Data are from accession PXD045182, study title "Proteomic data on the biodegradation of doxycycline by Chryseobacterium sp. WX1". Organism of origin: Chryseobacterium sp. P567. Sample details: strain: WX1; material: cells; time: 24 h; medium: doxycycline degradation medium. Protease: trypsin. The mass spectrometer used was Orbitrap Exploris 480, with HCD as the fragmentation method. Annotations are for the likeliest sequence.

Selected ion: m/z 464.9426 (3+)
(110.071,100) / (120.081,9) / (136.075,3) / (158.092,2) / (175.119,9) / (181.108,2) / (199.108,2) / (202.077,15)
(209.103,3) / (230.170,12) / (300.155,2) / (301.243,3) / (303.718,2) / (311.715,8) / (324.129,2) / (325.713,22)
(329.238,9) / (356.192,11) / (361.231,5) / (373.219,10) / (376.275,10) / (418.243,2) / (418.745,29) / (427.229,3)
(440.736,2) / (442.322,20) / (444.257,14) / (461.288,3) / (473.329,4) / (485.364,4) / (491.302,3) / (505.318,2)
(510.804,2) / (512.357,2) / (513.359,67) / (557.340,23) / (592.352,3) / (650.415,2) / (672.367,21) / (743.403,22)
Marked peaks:
immonium H	110.071
y1-NH3+	158.092
y1+	175.119
int(AH-CO)	181.108
int(PT)	199.108
int(AH)	209.103
intact tag	230.170
int(ADI)	300.155
a1+	301.243
int(HAD)	324.129
b4++	325.713
b1+	329.238
y3-NH3+	356.192
b5++	361.231
y3+	373.219
b6++	418.745
y4-NH3+	427.229
y8++	440.736
b2+	442.322
y4+	444.257
a3+	485.364
b8++	510.804
b3+	513.359
y5+	557.340
b4+	650.415
y6+	672.367
y7+	743.403
Peptide call: [+229.1629]-VLAHADIAPTR (99%)
PTMs: a TMT 6/10/11-plex tag on the N-terminus
Formula: C59[13C]4H106N17[15N]O17
Monoisotopic mass: 1391.8088 Da
Precursor neutral mass: 1391.806 Da
Termini: one end was not made by the enzyme
Residues the ladder does not order: P9-T10